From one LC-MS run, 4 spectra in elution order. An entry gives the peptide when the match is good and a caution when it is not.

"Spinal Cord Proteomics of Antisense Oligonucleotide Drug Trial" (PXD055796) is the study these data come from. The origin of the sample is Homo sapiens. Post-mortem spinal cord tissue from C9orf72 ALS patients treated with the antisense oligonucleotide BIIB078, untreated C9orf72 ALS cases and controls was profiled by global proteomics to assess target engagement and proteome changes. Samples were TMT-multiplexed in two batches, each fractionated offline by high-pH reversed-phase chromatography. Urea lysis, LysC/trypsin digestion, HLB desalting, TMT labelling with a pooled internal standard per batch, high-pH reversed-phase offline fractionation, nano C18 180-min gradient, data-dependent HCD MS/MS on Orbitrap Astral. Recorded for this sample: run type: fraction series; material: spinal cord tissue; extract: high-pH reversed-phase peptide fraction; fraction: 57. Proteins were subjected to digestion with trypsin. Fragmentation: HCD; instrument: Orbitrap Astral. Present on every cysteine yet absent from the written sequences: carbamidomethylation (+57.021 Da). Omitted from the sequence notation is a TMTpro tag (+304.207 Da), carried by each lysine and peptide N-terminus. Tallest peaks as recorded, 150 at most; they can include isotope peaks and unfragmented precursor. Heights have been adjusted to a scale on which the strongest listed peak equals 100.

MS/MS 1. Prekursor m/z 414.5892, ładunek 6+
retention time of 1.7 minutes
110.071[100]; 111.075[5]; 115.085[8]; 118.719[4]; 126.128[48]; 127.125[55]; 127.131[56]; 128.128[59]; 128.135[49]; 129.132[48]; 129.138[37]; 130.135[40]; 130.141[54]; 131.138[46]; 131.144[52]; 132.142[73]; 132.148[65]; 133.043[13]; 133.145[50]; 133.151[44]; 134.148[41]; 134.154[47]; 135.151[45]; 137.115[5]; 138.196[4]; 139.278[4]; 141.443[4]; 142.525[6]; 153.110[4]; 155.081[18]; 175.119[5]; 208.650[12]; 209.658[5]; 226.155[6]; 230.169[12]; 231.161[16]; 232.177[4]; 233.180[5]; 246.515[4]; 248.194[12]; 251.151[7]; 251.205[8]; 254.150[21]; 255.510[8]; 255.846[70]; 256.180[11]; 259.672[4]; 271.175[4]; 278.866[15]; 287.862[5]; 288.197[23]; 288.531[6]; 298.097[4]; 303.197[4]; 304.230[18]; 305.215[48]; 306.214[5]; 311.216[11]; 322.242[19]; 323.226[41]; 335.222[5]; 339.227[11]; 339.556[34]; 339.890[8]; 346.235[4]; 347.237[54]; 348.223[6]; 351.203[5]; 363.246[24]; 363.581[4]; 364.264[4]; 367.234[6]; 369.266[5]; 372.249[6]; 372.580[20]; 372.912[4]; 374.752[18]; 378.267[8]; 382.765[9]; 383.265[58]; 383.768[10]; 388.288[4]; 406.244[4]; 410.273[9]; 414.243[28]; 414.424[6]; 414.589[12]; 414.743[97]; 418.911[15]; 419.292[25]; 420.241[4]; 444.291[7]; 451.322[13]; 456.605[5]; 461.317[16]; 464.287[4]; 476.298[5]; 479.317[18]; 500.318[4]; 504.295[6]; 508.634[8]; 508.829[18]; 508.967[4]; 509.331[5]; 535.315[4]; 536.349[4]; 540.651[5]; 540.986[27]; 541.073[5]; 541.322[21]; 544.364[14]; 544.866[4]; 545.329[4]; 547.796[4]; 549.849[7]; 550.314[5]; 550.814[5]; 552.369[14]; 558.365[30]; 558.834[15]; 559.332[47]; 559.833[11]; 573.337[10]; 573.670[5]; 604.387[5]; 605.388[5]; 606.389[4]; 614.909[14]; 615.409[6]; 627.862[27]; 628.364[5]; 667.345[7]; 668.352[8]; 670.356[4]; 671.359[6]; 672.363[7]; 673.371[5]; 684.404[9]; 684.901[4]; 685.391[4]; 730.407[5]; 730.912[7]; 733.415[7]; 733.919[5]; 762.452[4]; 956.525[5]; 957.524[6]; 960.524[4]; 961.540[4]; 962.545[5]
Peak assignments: nothing assigned
Possible sequences: no peptide assigned

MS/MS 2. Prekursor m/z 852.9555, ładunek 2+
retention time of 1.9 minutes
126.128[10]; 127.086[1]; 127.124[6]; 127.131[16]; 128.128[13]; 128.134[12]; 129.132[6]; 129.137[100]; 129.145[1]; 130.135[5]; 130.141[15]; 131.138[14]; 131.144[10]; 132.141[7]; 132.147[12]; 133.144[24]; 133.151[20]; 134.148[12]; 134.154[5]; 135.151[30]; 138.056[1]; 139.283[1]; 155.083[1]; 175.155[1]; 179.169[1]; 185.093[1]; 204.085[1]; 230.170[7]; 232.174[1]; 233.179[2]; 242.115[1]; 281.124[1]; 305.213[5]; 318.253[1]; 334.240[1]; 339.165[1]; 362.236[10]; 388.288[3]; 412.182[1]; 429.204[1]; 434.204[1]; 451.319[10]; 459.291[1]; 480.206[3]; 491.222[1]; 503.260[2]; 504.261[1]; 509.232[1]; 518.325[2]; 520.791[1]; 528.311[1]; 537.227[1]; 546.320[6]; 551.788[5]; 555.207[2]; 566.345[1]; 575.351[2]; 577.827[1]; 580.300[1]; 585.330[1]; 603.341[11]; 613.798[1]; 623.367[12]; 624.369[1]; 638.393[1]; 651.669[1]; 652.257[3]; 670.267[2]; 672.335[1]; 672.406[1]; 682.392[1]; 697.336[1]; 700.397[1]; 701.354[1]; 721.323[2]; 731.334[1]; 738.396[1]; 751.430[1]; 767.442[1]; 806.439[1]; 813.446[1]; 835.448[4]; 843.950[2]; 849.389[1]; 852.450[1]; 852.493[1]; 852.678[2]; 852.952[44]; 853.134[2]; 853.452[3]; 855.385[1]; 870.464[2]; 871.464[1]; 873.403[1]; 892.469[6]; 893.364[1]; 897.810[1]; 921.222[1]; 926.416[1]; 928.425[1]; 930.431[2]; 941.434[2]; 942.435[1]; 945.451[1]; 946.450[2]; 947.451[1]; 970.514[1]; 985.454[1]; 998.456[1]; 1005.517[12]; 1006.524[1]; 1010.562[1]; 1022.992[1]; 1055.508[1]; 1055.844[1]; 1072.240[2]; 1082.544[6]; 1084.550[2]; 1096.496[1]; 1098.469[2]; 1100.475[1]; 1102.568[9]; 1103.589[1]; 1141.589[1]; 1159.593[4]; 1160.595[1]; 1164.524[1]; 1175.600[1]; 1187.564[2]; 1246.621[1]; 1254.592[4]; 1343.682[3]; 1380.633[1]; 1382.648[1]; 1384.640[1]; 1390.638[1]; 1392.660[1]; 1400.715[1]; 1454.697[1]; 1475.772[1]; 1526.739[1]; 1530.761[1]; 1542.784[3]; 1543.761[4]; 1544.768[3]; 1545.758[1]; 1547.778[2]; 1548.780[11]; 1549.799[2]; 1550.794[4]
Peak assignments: nothing assigned
Possible sequences: none found

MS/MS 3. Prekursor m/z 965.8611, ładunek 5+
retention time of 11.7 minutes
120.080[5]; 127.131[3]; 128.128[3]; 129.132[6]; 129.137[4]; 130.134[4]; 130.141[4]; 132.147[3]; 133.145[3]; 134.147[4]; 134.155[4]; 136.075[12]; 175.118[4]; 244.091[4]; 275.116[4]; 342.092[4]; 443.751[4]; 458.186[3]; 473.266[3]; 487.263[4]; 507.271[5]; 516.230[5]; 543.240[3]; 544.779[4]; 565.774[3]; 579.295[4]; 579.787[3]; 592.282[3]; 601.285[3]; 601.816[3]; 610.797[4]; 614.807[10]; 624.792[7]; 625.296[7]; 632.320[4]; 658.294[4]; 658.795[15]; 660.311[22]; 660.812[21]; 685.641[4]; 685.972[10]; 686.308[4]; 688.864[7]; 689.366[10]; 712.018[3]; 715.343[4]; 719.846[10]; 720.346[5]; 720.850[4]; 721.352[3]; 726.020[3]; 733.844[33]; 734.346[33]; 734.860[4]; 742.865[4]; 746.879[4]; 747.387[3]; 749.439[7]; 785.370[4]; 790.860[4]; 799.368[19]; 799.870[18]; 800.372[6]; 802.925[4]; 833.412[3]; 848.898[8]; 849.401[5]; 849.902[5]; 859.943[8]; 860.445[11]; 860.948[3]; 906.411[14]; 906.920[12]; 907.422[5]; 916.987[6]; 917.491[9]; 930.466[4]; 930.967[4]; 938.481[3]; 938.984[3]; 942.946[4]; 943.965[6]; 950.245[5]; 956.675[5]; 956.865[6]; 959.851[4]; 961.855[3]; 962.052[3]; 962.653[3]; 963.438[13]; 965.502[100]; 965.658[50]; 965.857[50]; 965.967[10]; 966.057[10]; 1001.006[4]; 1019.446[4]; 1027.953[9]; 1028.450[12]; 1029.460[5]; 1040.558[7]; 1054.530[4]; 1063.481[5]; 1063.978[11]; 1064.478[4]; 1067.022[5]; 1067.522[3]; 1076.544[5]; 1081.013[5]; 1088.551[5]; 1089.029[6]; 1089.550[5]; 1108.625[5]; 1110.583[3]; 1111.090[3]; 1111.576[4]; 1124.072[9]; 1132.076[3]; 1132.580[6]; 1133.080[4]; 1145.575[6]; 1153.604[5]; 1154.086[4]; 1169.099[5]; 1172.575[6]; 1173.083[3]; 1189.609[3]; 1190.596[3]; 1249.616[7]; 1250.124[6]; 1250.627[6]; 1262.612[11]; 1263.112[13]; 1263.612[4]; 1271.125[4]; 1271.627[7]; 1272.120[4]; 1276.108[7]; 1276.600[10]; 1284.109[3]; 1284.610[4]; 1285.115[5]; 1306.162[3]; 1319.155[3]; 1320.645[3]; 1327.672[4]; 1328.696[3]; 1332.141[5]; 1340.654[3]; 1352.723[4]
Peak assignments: nothing assigned
Possible sequences: no peptide assigned

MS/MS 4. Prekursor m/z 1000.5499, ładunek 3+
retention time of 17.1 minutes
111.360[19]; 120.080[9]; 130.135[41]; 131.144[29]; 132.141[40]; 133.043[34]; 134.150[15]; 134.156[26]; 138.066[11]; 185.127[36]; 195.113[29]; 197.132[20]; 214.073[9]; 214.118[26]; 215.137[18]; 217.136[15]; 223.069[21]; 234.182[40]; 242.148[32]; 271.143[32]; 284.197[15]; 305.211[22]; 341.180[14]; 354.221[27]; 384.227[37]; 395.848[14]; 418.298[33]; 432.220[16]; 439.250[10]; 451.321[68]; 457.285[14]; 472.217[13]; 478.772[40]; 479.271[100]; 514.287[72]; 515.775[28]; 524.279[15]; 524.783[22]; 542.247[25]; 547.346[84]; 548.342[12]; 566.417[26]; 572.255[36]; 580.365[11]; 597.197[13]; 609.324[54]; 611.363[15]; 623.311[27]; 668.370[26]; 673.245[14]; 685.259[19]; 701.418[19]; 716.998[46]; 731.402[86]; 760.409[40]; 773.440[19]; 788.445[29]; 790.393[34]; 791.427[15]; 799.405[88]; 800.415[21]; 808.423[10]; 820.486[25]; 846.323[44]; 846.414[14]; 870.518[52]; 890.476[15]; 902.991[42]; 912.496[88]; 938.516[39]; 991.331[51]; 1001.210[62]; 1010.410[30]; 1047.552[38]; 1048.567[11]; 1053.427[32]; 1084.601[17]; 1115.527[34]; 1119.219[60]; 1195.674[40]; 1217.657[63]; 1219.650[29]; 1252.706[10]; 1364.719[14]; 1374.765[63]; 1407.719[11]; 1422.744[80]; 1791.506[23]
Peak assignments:
y1 +K 451.321
y3 +GC 668.370
y4 +M 799.405
y5 +I 912.496
y8 +LAV 1195.674
y9 +G 1252.706
b1 +L 418.298
b2 +E 547.346
b4 +PG 701.418
b5 +S 788.445
b7 +VC 1047.552
b9 +AV 1217.657
b10 +F 1364.719
int GGV 214.118
int GLA 242.148
int LAV 284.197
int PGSV 341.180
immonium F 120.080
immonium C(cam) 133.043
tag reporter 130.135
tag reporter 131.144
tag reporter 132.141
tag reporter 134.150
tag reporter 134.156
y4 iso1 800.415
Possible sequences:
  LEPGSVCAVFGLGGVGLAVIMGCK	99%
Precursor error: -0.8 ppm | From protein: Alcohol dehydrogenase class-3 (ADH5, P11766) | Species: Homo sapiens